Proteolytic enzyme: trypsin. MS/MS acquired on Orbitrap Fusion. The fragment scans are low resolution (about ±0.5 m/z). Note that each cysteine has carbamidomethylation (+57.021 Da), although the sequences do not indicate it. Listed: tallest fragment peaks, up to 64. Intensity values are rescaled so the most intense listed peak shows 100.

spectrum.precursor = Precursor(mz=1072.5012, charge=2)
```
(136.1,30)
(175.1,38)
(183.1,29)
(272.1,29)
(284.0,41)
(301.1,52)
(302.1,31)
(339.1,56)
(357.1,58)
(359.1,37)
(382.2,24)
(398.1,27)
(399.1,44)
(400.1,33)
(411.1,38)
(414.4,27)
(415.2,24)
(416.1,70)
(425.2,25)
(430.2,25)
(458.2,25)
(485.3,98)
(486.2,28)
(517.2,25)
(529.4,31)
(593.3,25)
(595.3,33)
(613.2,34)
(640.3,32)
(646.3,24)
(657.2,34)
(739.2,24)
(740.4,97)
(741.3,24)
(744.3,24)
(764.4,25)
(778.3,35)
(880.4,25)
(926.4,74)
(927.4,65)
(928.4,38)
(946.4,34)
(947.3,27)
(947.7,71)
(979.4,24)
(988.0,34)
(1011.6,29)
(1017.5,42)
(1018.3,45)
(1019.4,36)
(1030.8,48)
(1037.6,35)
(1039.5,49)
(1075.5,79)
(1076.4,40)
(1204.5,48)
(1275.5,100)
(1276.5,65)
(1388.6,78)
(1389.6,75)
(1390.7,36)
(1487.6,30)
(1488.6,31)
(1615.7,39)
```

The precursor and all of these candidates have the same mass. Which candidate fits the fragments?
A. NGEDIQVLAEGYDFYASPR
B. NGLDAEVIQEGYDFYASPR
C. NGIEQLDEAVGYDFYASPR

NGEDIQVLAEGYDFYASPR, labeled A. A count of matched b and y ions gives 18 for A, 10 for B and 9 for C.

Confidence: firm, 99%
Matched peaks: {"136.1": "imm(Y)", "175.1": "y1", "272.1": "y2", "284.0": "b3-NH3", "301.1": "b3", "359.1": "y3", "398.1": "b4-H2O", "399.1": "b4-NH3", "416.1": "b4", "430.2": "y4", "593.3": "y5", "640.3": "b6-NH3", "657.2": "b6", "739.2": "b7-NH3", "740.4": "y6", "741.3": "y6 iso1", "744.3": "y13²⁺", "1018.3": "y8", "1019.4": "y8 iso1", "1075.5": "y9", "1076.4": "y9 iso1", "1204.5": "y10", "1275.5": "y11", "1276.5": "y11 iso1", "1388.6": "y12", "1389.6": "y12 iso1", "1487.6": "y13", "1488.6": "y13 iso1", "1615.7": "y14"}